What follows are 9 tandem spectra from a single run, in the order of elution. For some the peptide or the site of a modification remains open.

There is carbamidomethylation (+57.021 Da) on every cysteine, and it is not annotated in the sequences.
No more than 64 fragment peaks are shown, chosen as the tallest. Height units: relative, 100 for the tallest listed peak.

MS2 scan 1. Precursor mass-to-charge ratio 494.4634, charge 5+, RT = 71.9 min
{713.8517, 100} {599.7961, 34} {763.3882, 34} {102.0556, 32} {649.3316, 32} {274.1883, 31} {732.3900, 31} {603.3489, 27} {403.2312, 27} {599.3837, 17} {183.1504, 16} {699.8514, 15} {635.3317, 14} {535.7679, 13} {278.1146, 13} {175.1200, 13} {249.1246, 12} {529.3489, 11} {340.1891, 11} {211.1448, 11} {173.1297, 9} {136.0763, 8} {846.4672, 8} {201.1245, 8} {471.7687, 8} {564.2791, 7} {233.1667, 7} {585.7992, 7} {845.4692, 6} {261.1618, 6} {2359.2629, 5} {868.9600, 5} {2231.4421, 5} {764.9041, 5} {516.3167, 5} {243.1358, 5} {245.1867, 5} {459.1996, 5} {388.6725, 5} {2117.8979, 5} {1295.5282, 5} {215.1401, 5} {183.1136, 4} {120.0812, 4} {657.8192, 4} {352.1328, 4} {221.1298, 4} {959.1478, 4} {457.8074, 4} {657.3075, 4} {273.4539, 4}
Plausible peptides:
1. ISEERRPSDGAVEVPLESIEVR at M+1 (almost certain)
Elemental formula: C104H175N31O38 | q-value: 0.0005 | Protein: D-3-phosphoglycerate dehydrogenase (AXG93_1333s1150, A0A176WQX5) | Measured neutral mass: 2467.281 Da (M+1 peak)
Identified fragments:
{713.8517, 100}[b13^2] {599.7961, 34}[b11^2] {763.3882, 34}[b14^2] {102.0556, 32}[imm(E)] {649.3316, 32}[b12^2] {274.1883, 31}[y2] {732.3900, 31}[y6] {603.3489, 27}[y5] {403.2312, 27}[y3] {599.3837, 17}[none] {183.1504, 16}[int PL-CO] {699.8514, 15}[none] {635.3317, 14}[none] {535.7679, 13}[b9^2] {278.1146, 13}[none] {175.1200, 13}[y1] {249.1246, 12}[none] {529.3489, 11}[none] {340.1891, 11}[int PLE] {211.1448, 11}[int PL] {173.1297, 9}[a2] {136.0763, 8}[none] {846.4672, 8}[y7 M+1] {201.1245, 8}[b2] {471.7687, 8}[y8^2] {564.2791, 7}[b10^2] {233.1667, 7}[none] {585.7992, 7}[none] {845.4692, 6}[y7] {261.1618, 6}[none] {2359.2629, 5}[none] {868.9600, 5}[none] {2231.4421, 5}[none] {764.9041, 5}[none] {516.3167, 5}[y4] {243.1358, 5}[int LE] {245.1867, 5}[none] {459.1996, 5}[none] {388.6725, 5}[none] {2117.8979, 5}[none] {1295.5282, 5}[none] {215.1401, 5}[int LE-CO] {183.1136, 4}[b2-H2O] {120.0812, 4}[none] {657.8192, 4}[none] {352.1328, 4}[none] {221.1298, 4}[none] {959.1478, 4}[none] {457.8074, 4}[none] {657.3075, 4}[none] {273.4539, 4}[none]

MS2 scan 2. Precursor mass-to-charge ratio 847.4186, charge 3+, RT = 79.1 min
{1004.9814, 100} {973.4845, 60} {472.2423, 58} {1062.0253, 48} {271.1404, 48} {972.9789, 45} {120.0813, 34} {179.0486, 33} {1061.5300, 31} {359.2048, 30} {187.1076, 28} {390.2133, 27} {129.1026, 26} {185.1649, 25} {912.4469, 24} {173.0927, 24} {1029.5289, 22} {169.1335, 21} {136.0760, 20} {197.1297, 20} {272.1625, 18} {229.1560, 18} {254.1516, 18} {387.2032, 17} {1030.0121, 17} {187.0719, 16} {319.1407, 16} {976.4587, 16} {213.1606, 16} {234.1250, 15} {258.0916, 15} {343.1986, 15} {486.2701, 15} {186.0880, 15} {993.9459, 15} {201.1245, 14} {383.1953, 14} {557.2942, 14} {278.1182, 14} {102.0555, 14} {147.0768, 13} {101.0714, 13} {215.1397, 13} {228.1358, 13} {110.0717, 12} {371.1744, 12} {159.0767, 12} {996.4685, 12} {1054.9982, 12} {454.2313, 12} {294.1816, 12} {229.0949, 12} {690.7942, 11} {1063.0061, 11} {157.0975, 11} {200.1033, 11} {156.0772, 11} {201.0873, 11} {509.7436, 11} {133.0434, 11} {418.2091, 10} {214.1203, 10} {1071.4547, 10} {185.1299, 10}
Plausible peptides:
1. VGNFLGEQNVNISFM[Oxidation]SVGRDSPR at M+1 (highly likely)
Elemental formula: C108H171N33O36S | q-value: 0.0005 | Protein: D-3-phosphoglycerate dehydrogenase (AXG93_1333s1150, A0A176WQX5) | Measured neutral mass: 2539.234 Da (M+1 peak)
Identified fragments:
{1004.9814, 100}[y18^2] {973.4845, 60}[y18-CH4SO^2 M+1] {472.2423, 58}[none] {1062.0253, 48}[y19^2 M+1] {271.1404, 48}[b3] {972.9789, 45}[y18-CH4SO^2] {120.0813, 34}[imm(F)] {179.0486, 33}[none] {1061.5300, 31}[y19^2] {359.2048, 30}[y3] {187.1076, 28}[none] {390.2133, 27}[a4] {129.1026, 26}[a2] {185.1649, 25}[none] {912.4469, 24}[none] {173.0927, 24}[none] {1029.5289, 22}[y19-CH4SO^2] {169.1335, 21}[none] {136.0760, 20}[none] {197.1297, 20}[none] {272.1625, 18}[none] {229.1560, 18}[none] {254.1516, 18}[none] {387.2032, 17}[none] {1030.0121, 17}[none] {187.0719, 16}[none] {319.1407, 16}[int GNF] {976.4587, 16}[none] {213.1606, 16}[none] {234.1250, 15}[none] {258.0916, 15}[none] {343.1986, 15}[none] {486.2701, 15}[none] {186.0880, 15}[none] {993.9459, 15}[none] {201.1245, 14}[none] {383.1953, 14}[none] {557.2942, 14}[none] {278.1182, 14}[none] {102.0555, 14}[imm(E)] {147.0768, 13}[none] {101.0714, 13}[imm(Q)] {215.1397, 13}[none] {228.1358, 13}[none] {110.0717, 12}[none] {371.1744, 12}[none] {159.0767, 12}[none] {996.4685, 12}[y18-NH3^2] {1054.9982, 12}[none] {454.2313, 12}[none] {294.1816, 12}[none] {229.0949, 12}[none] {690.7942, 11}[none] {1063.0061, 11}[none] {157.0975, 11}[b2] {200.1033, 11}[none] {156.0772, 11}[none] {201.0873, 11}[none] {509.7436, 11}[none] {133.0434, 11}[none] {418.2091, 10}[b4] {214.1203, 10}[none] {1071.4547, 10}[none] {185.1299, 10}[none]

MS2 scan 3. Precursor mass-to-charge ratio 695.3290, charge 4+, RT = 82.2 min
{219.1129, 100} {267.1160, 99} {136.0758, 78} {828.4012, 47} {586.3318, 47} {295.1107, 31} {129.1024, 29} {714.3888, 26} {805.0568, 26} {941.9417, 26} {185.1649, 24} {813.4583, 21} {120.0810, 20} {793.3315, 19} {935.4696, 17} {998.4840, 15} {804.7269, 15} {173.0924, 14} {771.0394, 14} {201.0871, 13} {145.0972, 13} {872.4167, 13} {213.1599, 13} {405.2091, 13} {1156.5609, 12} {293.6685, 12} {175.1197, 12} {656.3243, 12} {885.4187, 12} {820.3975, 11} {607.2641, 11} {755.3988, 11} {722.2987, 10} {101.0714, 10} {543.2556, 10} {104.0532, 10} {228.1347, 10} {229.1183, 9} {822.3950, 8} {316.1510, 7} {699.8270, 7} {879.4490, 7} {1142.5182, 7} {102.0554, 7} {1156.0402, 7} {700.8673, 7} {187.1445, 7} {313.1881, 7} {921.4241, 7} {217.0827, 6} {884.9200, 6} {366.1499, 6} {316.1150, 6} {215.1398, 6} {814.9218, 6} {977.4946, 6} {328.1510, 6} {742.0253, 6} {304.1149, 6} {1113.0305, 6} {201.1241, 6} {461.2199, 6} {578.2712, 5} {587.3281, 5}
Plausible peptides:
1. YMATSDLLNELQKDSFKADSDTER at M+1 (almost certain)
Elemental formula: C117H185N31O45S | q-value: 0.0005 | Measured neutral mass: 2777.287 Da (M+1 peak)
Identified fragments:
{219.1129, 100}[none] {267.1160, 99}[a2] {136.0758, 78}[imm(Y)] {828.4012, 47}[y22^3] {586.3318, 47}[none] {295.1107, 31}[b2] {129.1024, 29}[none] {714.3888, 26}[none] {805.0568, 26}[y21^3 M+1] {941.9417, 26}[y16^2] {185.1649, 24}[none] {813.4583, 21}[none] {120.0810, 20}[imm(F)] {793.3315, 19}[y7] {935.4696, 17}[none] {998.4840, 15}[y17^2] {804.7269, 15}[y21^3] {173.0924, 14}[int AT] {771.0394, 14}[y20^3] {201.0871, 13}[none] {145.0972, 13}[int AT-CO] {872.4167, 13}[none] {213.1599, 13}[none] {405.2091, 13}[y3] {1156.5609, 12}[none] {293.6685, 12}[none] {175.1197, 12}[y1] {656.3243, 12}[none] {885.4187, 12}[y15^2 M+1] {820.3975, 11}[y14^2] {607.2641, 11}[y5] {755.3988, 11}[none] {722.2987, 10}[y6] {101.0714, 10}[imm(Q)] {543.2556, 10}[none] {104.0532, 10}[imm(M)] {228.1347, 10}[int LN] {229.1183, 9}[int DL] {822.3950, 8}[none] {316.1510, 7}[int SDL] {699.8270, 7}[y12^2] {879.4490, 7}[none] {1142.5182, 7}[none] {102.0554, 7}[imm(E)] {1156.0402, 7}[y20^2] {700.8673, 7}[none] {187.1445, 7}[none] {313.1881, 7}[none] {921.4241, 7}[y8] {217.0827, 6}[int DT] {884.9200, 6}[y15^2] {366.1499, 6}[b3] {316.1150, 6}[none] {215.1398, 6}[none] {814.9218, 6}[none] {977.4946, 6}[none] {328.1510, 6}[none] {742.0253, 6}[y19^3] {304.1149, 6}[int TSD] {1113.0305, 6}[none] {201.1241, 6}[int DL-CO] {461.2199, 6}[y8^2] {578.2712, 5}[y10^2] {587.3281, 5}[none]

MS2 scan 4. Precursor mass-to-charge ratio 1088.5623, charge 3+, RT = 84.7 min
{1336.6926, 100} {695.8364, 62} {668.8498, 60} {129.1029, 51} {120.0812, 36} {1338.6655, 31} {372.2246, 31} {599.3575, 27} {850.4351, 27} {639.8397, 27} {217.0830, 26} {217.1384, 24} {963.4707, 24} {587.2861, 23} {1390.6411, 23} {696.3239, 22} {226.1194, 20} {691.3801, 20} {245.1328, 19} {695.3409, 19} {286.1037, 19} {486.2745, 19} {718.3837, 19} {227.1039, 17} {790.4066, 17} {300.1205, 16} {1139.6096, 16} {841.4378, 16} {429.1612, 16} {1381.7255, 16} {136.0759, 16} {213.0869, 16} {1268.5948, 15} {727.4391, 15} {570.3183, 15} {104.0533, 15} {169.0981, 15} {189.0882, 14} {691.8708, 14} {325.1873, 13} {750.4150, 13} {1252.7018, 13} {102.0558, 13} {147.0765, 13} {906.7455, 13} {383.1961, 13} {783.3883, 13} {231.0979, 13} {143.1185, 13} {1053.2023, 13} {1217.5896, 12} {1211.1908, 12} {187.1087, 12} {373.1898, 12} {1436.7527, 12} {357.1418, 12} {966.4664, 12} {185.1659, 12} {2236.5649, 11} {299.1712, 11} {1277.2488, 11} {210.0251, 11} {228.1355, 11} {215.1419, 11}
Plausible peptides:
1. MLAGLLKPDEALESETEVPEFNVSYKPQK at M+1 (highly likely)
Elemental formula: C146H232N34O48S | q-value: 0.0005 | Protein: ABC transporter E family member 2 (AXG93_242s1020, A0A176VNR2) | Measured neutral mass: 3262.665 Da (M+1 peak)
Identified fragments:
{1336.6926, 100}[y11] {695.8364, 62}[none] {668.8498, 60}[y11^2] {129.1029, 51}[y1-H2O] {120.0812, 36}[imm(F)] {1338.6655, 31}[none] {372.2246, 31}[y3] {599.3575, 27}[b6] {850.4351, 27}[none] {639.8397, 27}[none] {217.0830, 26}[int ES] {217.1384, 24}[a2] {963.4707, 24}[none] {587.2861, 23}[int PEFNV] {1390.6411, 23}[none] {696.3239, 22}[none] {226.1194, 20}[int PQ] {691.3801, 20}[b13^2] {245.1328, 19}[b2] {695.3409, 19}[none] {286.1037, 19}[none] {486.2745, 19}[b5] {718.3837, 19}[y12^2] {227.1039, 17}[int PE] {790.4066, 17}[b15-H2O^2] {300.1205, 16}[none] {1139.6096, 16}[b11] {841.4378, 16}[none] {429.1612, 16}[none] {1381.7255, 16}[b13] {136.0759, 16}[imm(Y)] {213.0869, 16}[int PD] {1268.5948, 15}[y22^2] {727.4391, 15}[none] {570.3183, 15}[b11^2] {104.0533, 15}[imm(M)] {169.0981, 15}[int VS-H2O] {189.0882, 14}[int ES-CO] {691.8708, 14}[none] {325.1873, 13}[none] {750.4150, 13}[y6] {1252.7018, 13}[b12] {102.0558, 13}[imm(E)] {147.0765, 13}[none] {906.7455, 13}[none] {383.1961, 13}[none] {783.3883, 13}[none] {231.0979, 13}[int ET] {143.1185, 13}[none] {1053.2023, 13}[none] {1217.5896, 12}[none] {1211.1908, 12}[none] {187.1087, 12}[int VS] {373.1898, 12}[b4] {1436.7527, 12}[y25-H2O^2] {357.1418, 12}[none] {966.4664, 12}[none] {185.1659, 12}[none] {2236.5649, 11}[none] {299.1712, 11}[none] {1277.2488, 11}[none] {210.0251, 11}[none] {228.1355, 11}[none] {215.1419, 11}[none]

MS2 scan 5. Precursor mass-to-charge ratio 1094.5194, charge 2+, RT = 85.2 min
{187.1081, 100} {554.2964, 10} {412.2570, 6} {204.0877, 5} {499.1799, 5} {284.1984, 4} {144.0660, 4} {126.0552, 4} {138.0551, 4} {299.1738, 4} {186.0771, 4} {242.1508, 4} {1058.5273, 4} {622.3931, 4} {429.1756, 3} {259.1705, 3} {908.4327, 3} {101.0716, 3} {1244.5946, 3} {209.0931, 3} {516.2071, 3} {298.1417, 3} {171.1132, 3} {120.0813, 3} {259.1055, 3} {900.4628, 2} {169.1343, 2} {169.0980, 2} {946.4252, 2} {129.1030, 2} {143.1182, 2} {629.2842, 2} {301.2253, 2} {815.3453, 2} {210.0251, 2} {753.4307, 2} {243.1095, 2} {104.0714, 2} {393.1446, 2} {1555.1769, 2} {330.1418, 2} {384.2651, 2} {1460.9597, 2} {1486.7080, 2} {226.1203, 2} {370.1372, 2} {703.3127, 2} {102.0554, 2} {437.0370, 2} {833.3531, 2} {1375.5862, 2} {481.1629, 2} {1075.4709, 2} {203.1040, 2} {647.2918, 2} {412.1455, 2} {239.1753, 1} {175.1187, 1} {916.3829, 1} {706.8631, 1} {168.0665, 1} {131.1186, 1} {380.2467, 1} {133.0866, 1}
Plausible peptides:
1. LGIQPIMM[Oxidation]SAGELESGNAGEPA (highly likely)
Elemental formula: C91H150N24O34S2 | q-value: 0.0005 | Measured neutral mass: 2187.024 Da
Identified fragments:
{187.1081, 100}[y2] {554.2964, 10}[none] {412.2570, 6}[b4] {204.0877, 5}[none] {499.1799, 5}[none] {284.1984, 4}[b3] {144.0660, 4}[none] {126.0552, 4}[none] {138.0551, 4}[none] {299.1738, 4}[int GIQ] {186.0771, 4}[none] {242.1508, 4}[int IQ] {1058.5273, 4}[b10] {622.3931, 4}[b6] {429.1756, 3}[none] {259.1705, 3}[none] {908.4327, 3}[none] {101.0716, 3}[imm(Q)] {1244.5946, 3}[b12] {209.0931, 3}[none] {516.2071, 3}[none] {298.1417, 3}[y3-H2O] {171.1132, 3}[b2] {120.0813, 3}[none] {259.1055, 3}[int SGN] {900.4628, 2}[b8] {169.1343, 2}[none] {169.0980, 2}[y2-H2O] {946.4252, 2}[none] {129.1030, 2}[none] {143.1182, 2}[a2] {629.2842, 2}[none] {301.2253, 2}[none] {815.3453, 2}[none] {210.0251, 2}[none] {753.4307, 2}[b7] {243.1095, 2}[int GNA] {104.0714, 2}[none] {393.1446, 2}[none] {1555.1769, 2}[none] {330.1418, 2}[int SGNA] {384.2651, 2}[none] {1460.9597, 2}[none] {1486.7080, 2}[b14] {226.1203, 2}[int QP] {370.1372, 2}[none] {703.3127, 2}[none] {102.0554, 2}[imm(E)] {437.0370, 2}[none] {833.3531, 2}[none] {1375.5862, 2}[none] {481.1629, 2}[none] {1075.4709, 2}[none] {203.1040, 2}[none] {647.2918, 2}[int PIMM[Oxidation]SA] {412.1455, 2}[none] {239.1753, 1}[none] {175.1187, 1}[none] {916.3829, 1}[none] {706.8631, 1}[none] {168.0665, 1}[none] {131.1186, 1}[none] {380.2467, 1}[none] {133.0866, 1}[none]

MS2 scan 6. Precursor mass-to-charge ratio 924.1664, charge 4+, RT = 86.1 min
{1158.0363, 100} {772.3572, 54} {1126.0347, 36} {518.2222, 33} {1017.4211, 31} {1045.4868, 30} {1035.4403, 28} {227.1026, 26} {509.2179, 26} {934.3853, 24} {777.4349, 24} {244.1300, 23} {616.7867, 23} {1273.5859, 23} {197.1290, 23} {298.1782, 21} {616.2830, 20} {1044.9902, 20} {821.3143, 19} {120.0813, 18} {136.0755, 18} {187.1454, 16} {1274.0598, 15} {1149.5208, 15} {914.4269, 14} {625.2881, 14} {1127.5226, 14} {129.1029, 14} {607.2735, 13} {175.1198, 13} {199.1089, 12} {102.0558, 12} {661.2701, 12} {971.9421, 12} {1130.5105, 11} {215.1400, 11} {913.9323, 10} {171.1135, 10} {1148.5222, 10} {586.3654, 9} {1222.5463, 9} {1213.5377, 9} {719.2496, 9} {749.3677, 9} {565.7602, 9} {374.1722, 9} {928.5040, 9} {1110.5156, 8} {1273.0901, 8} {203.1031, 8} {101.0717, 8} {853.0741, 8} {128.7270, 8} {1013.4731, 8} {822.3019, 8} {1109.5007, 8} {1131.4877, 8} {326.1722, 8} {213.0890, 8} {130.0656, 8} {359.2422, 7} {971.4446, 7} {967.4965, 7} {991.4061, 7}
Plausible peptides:
1. NFHDFCLTITEPEFDDDVTGEKDAYM[Oxidation]AGVLAR at M+1 (almost certain)
Elemental formula: C161H238N40O56S2 | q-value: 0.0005 | Protein: Serine decarboxylase (AXG93_1420s1010, A0A176VWP5) | Measured neutral mass: 3692.636 Da (M+1 peak)
Identified fragments:
{1158.0363, 100}[y21^2] {772.3572, 54}[y21^3] {1126.0347, 36}[y21-CH4SO^2] {518.2222, 33}[b8^2] {1017.4211, 31}[b8-H2O] {1045.4868, 30}[y19^2 M+1] {1035.4403, 28}[b8] {227.1026, 26}[int EP] {509.2179, 26}[b8-H2O^2] {934.3853, 24}[b7] {777.4349, 24}[none] {244.1300, 23}[int KD] {616.7867, 23}[b10-H2O^2 M+1] {1273.5859, 23}[y23^2 M+1] {197.1290, 23}[int LT-H2O] {298.1782, 21}[none] {616.2830, 20}[b10-H2O^2] {1044.9902, 20}[y19^2] {821.3143, 19}[b6] {120.0813, 18}[imm(F)] {136.0755, 18}[imm(Y)] {187.1454, 16}[int LT-CO] {1274.0598, 15}[none] {1149.5208, 15}[y21-NH3^2] {914.4269, 14}[y17^2 M+1] {625.2881, 14}[b10^2] {1127.5226, 14}[none] {129.1029, 14}[none] {607.2735, 13}[none] {175.1198, 13}[y1] {199.1089, 12}[int EP-CO] {102.0558, 12}[imm(E)] {661.2701, 12}[b5] {971.9421, 12}[y18^2 M+1] {1130.5105, 11}[b9-H2O] {215.1400, 11}[int LT] {913.9323, 10}[y17^2] {171.1135, 10}[none] {1148.5222, 10}[b9] {586.3654, 9}[y6] {1222.5463, 9}[y22^2] {1213.5377, 9}[y22-H2O^2] {719.2496, 9}[int PEFDDD] {749.3677, 9}[y14^2] {565.7602, 9}[b9-H2O^2] {374.1722, 9}[int PEF] {928.5040, 9}[none] {1110.5156, 8}[none] {1273.0901, 8}[y23^2] {203.1031, 8}[none] {101.0717, 8}[none] {853.0741, 8}[none] {128.7270, 8}[none] {1013.4731, 8}[none] {822.3019, 8}[none] {1109.5007, 8}[y20^2] {1131.4877, 8}[b9-NH3] {326.1722, 8}[none] {213.0890, 8}[none] {130.0656, 8}[none] {359.2422, 7}[y3] {971.4446, 7}[y18^2] {967.4965, 7}[y9] {991.4061, 7}[b16^2]

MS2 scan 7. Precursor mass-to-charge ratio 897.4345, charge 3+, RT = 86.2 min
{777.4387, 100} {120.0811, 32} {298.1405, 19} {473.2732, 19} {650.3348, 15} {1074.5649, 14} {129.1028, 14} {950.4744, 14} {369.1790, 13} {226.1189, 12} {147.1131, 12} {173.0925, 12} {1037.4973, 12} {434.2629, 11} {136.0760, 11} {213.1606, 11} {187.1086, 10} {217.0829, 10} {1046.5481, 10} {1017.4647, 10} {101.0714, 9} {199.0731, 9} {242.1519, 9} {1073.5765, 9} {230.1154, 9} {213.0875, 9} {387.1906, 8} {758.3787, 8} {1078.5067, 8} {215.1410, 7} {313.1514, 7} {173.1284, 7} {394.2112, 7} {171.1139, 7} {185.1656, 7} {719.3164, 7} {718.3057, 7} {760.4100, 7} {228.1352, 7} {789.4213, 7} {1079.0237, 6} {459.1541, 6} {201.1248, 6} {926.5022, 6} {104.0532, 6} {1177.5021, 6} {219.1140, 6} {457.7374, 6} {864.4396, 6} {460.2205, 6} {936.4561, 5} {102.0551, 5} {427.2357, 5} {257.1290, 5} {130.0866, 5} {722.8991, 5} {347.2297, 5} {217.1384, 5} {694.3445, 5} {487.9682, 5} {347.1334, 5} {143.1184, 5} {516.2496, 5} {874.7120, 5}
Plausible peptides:
1. ESVAFPQSVTLSEEFSSNVSESSLK at M+2 (more likely than not)
2. ESVAFPQ[Deamidated]SVTLSEEFSSNVSESSLK at M+1 (less likely)
Either deamidation, or the instrument picked a heavier isotope.
Measured neutral mass: 2689.282 Da (M+2 peak)
Identified fragments, assuming the first:
{777.4387, 100}[none] {120.0811, 32}[imm(F)] {298.1405, 19}[b3-H2O] {473.2732, 19}[none] {650.3348, 15}[y6] {1074.5649, 14}[none] {129.1028, 14}[y1-H2O] {950.4744, 14}[y9] {369.1790, 13}[b4-H2O] {226.1189, 12}[none] {147.1131, 12}[y1] {173.0925, 12}[none] {1037.4973, 12}[y10] {434.2629, 11}[y4] {136.0760, 11}[none] {213.1606, 11}[none] {187.1086, 10}[none] {217.0829, 10}[b2] {1046.5481, 10}[none] {1017.4647, 10}[none] {101.0714, 9}[imm(Q)] {199.0731, 9}[b2-H2O] {242.1519, 9}[none] {1073.5765, 9}[none] {230.1154, 9}[none] {213.0875, 9}[none] {387.1906, 8}[b4] {758.3787, 8}[none] {1078.5067, 8}[none] {215.1410, 7}[none] {313.1514, 7}[int PQS] {173.1284, 7}[none] {394.2112, 7}[none] {171.1139, 7}[none] {185.1656, 7}[none] {719.3164, 7}[none] {718.3057, 7}[none] {760.4100, 7}[none] {228.1352, 7}[none] {789.4213, 7}[none] {1079.0237, 6}[none] {459.1541, 6}[none] {201.1248, 6}[none] {926.5022, 6}[none] {104.0532, 6}[none] {1177.5021, 6}[none] {219.1140, 6}[none] {457.7374, 6}[none] {864.4396, 6}[none] {460.2205, 6}[int FPQS] {936.4561, 5}[none] {102.0551, 5}[a1] {427.2357, 5}[none] {257.1290, 5}[none] {130.0866, 5}[y1-NH3] {722.8991, 5}[none] {347.2297, 5}[y3] {217.1384, 5}[none] {694.3445, 5}[none] {487.9682, 5}[none] {347.1334, 5}[none] {143.1184, 5}[none] {516.2496, 5}[b5-H2O] {874.7120, 5}[none]

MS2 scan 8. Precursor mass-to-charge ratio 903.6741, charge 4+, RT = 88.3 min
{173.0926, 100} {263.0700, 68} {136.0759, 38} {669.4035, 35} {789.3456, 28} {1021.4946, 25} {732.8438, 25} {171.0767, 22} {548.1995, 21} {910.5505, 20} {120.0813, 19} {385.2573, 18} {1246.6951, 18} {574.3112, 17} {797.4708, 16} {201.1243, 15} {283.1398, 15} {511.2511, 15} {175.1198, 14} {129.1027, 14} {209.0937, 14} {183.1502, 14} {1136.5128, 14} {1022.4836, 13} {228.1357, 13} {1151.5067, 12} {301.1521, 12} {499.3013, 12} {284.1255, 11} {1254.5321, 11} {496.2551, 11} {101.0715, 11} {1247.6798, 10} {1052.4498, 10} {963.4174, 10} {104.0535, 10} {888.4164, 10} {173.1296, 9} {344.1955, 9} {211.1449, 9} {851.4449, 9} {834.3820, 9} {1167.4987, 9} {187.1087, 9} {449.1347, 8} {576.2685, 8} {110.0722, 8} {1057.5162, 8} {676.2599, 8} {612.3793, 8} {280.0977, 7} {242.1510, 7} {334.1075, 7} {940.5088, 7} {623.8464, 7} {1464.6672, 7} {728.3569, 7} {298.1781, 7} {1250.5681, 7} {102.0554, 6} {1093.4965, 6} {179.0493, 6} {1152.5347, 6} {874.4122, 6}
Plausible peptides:
1. VTYTDKDNDVVTMGDDQDLEDACVLQGLNPLR at M+2 (highly likely)
Elemental formula: C150H241N41O58S2 | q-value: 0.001 | Protein: ZZ-type domain-containing protein (AXG93_1962s1510, A0A176WEE7) | Measured neutral mass: 3610.667 Da (M+2 peak)
Identified fragments:
{173.0926, 100}[none] {263.0700, 68}[none] {136.0759, 38}[imm(Y)] {669.4035, 35}[y6] {789.3456, 28}[none] {1021.4946, 25}[none] {732.8438, 25}[b13-H2O^2] {171.0767, 22}[none] {548.1995, 21}[none] {910.5505, 20}[y8] {120.0813, 19}[none] {385.2573, 18}[y3] {1246.6951, 18}[none] {574.3112, 17}[none] {797.4708, 16}[y7] {201.1243, 15}[b2] {283.1398, 15}[none] {511.2511, 15}[none] {175.1198, 14}[y1] {129.1027, 14}[none] {209.0937, 14}[none] {183.1502, 14}[none] {1136.5128, 14}[none] {1022.4836, 13}[none] {228.1357, 13}[none] {1151.5067, 12}[b10] {301.1521, 12}[none] {499.3013, 12}[y4] {284.1255, 11}[none] {1254.5321, 11}[none] {496.2551, 11}[none] {101.0715, 11}[imm(Q)] {1247.6798, 10}[none] {1052.4498, 10}[b9] {963.4174, 10}[none] {104.0535, 10}[imm(M)] {888.4164, 10}[none] {173.1296, 9}[a2] {344.1955, 9}[none] {211.1449, 9}[none] {851.4449, 9}[none] {834.3820, 9}[none] {1167.4987, 9}[none] {187.1087, 9}[none] {449.1347, 8}[none] {576.2685, 8}[b10^2] {110.0722, 8}[none] {1057.5162, 8}[none] {676.2599, 8}[none] {612.3793, 8}[y5] {280.0977, 7}[none] {242.1510, 7}[none] {334.1075, 7}[none] {940.5088, 7}[none] {623.8464, 7}[none] {1464.6672, 7}[b13-H2O] {728.3569, 7}[none] {298.1781, 7}[y5-NH3^2] {1250.5681, 7}[b11] {102.0554, 6}[imm(E)] {1093.4965, 6}[none] {179.0493, 6}[none] {1152.5347, 6}[none] {874.4122, 6}[none]

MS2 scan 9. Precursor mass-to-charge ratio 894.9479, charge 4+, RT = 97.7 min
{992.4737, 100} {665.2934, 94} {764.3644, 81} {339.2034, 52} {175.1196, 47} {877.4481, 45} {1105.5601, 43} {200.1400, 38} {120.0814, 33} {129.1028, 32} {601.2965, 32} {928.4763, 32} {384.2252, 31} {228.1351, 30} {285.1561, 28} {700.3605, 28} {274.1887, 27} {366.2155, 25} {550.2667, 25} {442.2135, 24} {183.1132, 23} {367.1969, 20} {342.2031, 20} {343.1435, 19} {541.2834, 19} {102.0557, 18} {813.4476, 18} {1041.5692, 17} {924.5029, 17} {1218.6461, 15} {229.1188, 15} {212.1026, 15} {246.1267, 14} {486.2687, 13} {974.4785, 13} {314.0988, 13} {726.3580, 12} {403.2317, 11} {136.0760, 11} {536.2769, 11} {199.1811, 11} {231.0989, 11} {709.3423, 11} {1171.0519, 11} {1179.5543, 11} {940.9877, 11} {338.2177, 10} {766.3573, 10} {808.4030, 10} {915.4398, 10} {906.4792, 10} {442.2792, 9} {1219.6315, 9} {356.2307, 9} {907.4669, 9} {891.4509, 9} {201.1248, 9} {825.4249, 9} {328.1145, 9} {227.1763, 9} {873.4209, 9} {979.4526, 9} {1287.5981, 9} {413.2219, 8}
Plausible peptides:
1. QVGVPNMVVFLNKEDQVDDTELLDLVDM[Oxidation]EVR at M+1 (almost certain)
Elemental formula: C154H251N39O54S2 | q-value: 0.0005 | Measured neutral mass: 3575.762 Da (M+1 peak)
Identified fragments:
{992.4737, 100}[y8] {665.2934, 94}[y5] {764.3644, 81}[y6] {339.2034, 52}[none] {175.1196, 47}[y1] {877.4481, 45}[y7] {1105.5601, 43}[y9] {200.1400, 38}[a2] {120.0814, 33}[imm(F)] {129.1028, 32}[none] {601.2965, 32}[y5-CH4SO] {928.4763, 32}[y8-CH4SO] {384.2252, 31}[b4] {228.1351, 30}[b2] {285.1561, 28}[b3] {700.3605, 28}[y6-CH4SO] {274.1887, 27}[y2] {366.2155, 25}[b4-H2O] {550.2667, 25}[y4] {442.2135, 24}[int VPNM] {183.1132, 23}[none] {367.1969, 20}[b4-NH3] {342.2031, 20}[int LLD] {343.1435, 19}[int PNM] {541.2834, 19}[int PNMVV] {102.0557, 18}[imm(E)] {813.4476, 18}[y7-CH4SO] {1041.5692, 17}[none] {924.5029, 17}[b9] {1218.6461, 15}[y10] {229.1188, 15}[int LD] {212.1026, 15}[int PN] {246.1267, 14}[none] {486.2687, 13}[y4-CH4SO] {974.4785, 13}[none] {314.0988, 13}[none] {726.3580, 12}[b7] {403.2317, 11}[y3] {136.0760, 11}[none] {536.2769, 11}[none] {199.1811, 11}[int LL-CO] {231.0989, 11}[int TE] {709.3423, 11}[b7-NH3] {1171.0519, 11}[b21-NH3^2] {1179.5543, 11}[none] {940.9877, 11}[b17-NH3^2] {338.2177, 10}[none] {766.3573, 10}[none] {808.4030, 10}[b8-NH3] {915.4398, 10}[none] {906.4792, 10}[none] {442.2792, 9}[none] {1219.6315, 9}[none] {356.2307, 9}[a4] {907.4669, 9}[b9-NH3] {891.4509, 9}[b16-NH3^2] {201.1248, 9}[int LD-CO] {825.4249, 9}[b8] {328.1145, 9}[none] {227.1763, 9}[int LL] {873.4209, 9}[none] {979.4526, 9}[none] {1287.5981, 9}[none] {413.2219, 8}[none]

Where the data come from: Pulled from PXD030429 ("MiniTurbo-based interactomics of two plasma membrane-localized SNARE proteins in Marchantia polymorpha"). The material is from Marchantia polymorpha. The digestion used trypsin. Acquisition: HCD on Q Exactive.